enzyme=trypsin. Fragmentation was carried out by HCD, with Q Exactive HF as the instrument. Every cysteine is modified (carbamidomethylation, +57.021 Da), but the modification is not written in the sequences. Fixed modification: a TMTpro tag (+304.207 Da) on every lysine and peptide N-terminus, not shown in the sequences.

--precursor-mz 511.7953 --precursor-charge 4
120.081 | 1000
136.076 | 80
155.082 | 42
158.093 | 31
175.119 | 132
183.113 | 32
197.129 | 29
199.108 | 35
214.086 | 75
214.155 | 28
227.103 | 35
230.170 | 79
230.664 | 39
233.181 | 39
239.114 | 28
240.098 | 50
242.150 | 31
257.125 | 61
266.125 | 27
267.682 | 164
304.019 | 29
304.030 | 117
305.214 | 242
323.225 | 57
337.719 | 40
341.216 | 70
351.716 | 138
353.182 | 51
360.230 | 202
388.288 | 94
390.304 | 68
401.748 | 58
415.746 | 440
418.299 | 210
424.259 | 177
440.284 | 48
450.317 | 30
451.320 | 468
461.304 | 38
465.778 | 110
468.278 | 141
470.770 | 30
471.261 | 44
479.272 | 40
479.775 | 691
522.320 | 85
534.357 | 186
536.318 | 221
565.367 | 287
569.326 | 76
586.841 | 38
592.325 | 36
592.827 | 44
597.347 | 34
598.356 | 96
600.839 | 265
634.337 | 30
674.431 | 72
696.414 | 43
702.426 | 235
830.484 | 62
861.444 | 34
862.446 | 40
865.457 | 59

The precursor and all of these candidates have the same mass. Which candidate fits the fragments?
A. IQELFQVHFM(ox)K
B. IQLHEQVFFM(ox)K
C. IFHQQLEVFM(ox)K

Answer: C
The b and y ion matches total 3 for A, 3 for B and 11 for C.

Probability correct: 99%
Ions assigned: 451.320 y1 | 598.356 y2 | 418.299 b1 | 565.367 b2 | 702.426 b3 | 351.716 b3^2 | 830.484 b4 | 415.746 b4^2 | 479.775 b5^2 | 536.318 b6^2 | 600.839 b7^2 | 534.357 y2-CH4SO | 470.770 b5-H2O^2 | 471.261 b5-NH3^2 | 592.325 b7-NH3^2 | 390.304 a1 | 674.431 a3 | 214.155 int. QL-CO | 242.150 int. QL | 257.125 int. QQ | 266.125 int. HQ | 120.081 Imm-F | 305.214 whole tag | 592.827 b7-NH3^2 iso1